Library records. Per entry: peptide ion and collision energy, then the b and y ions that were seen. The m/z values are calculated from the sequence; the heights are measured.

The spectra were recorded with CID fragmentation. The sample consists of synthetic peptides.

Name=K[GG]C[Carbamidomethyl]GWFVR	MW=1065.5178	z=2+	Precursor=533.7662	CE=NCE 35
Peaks
	175.119	22 y1
	274.187	14 y2
	304.171	4 y4^2+
	323.642	4 b4^2+
	397.176	2 b5^2+
	403.176	28 b2
	412.697	6 y6^2+
	421.256	35 y3
	446.710	6 b6^2+
	460.197	18 b3
	607.335	24 y4
	646.277	20 b4
	664.357	100 y5
	793.345	7 b5
	824.387	29 y6
	892.413	19 b6
END

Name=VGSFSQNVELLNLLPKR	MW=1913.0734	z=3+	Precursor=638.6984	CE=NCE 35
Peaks
	200.637	6 y3^2+
	244.129	23 b3
	303.214	3 y2
	370.742	2 y6^2+
	391.198	12 b4
	400.267	4 y3
	427.285	5 y7^2+
	478.230	9 b5
	483.827	5 y8^2+
	513.351	4 y4
	548.348	16 y9^2+
	597.882	23 y10^2+
	606.288	23 b6
	654.904	8 y11^2+
	718.933	28 y12^2+
	720.331	19 b7
	740.478	34 y6
	762.449	100 y13^2+
	819.400	24 b8
	835.983	53 y14^2+
	853.562	8 y7
	870.488	10 b16^2+
	879.499	83 y15^2+
	908.010	19 y16^2+
	948.442	16 b9
	1061.526	9 b10
	1095.688	1 y9
	1174.610	30 b11
	1288.653	13 b12
	1401.737	1 b13
END

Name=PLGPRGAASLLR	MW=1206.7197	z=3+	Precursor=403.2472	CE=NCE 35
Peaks
	175.119	1 y1
	211.144	5 b2
	268.166	1 b3
	360.711	1 b8^2+
	470.788	5 y9^2+
	488.319	1 y4
	499.299	100 y10^2+
	555.841	51 y11^2+
END

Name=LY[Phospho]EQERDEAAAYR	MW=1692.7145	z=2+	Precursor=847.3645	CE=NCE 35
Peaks
	338.182	12 y2
	340.672	3 y6^2+
	357.121	8 b2
	409.219	17 y3
	476.236	18 y8^2+
	480.257	21 y4
	486.164	6 b3
	540.757	17 y9^2+
	551.294	55 y5
	572.221	5 b8^2+
	604.786	42 y10^2+
	607.740	1 b9^2+
	614.222	6 b4
	643.258	8 b10^2+
	669.308	28 y11^2+
	678.777	3 b11^2+
	680.336	100 y6
	743.265	16 b5
	760.309	8 b12^2+
	790.823	10 y12^2+
	795.363	30 y7
	899.366	23 b6
	951.464	18 y8
	1014.393	87 b7
	1080.507	2 y9
	1143.435	41 b8
	1214.473	27 b9
	1285.510	32 b10
	1356.547	35 b11
	1519.610	20 b12
END

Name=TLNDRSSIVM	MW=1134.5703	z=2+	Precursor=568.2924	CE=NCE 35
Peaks
	215.139	8 b2
	249.127	36 y2
	362.211	2 y3
	387.691	2 b7^2+
	444.209	21 b4
	449.243	1 y4
	461.227	4 y8^2+
	493.767	100 b9^2+
	536.275	5 y5
	600.310	4 b5
	687.342	2 b6
	692.376	1 y6
	774.374	7 b7
	807.403	1 y7
	887.458	86 b8
	921.446	21 y8
	986.527	41 b9
END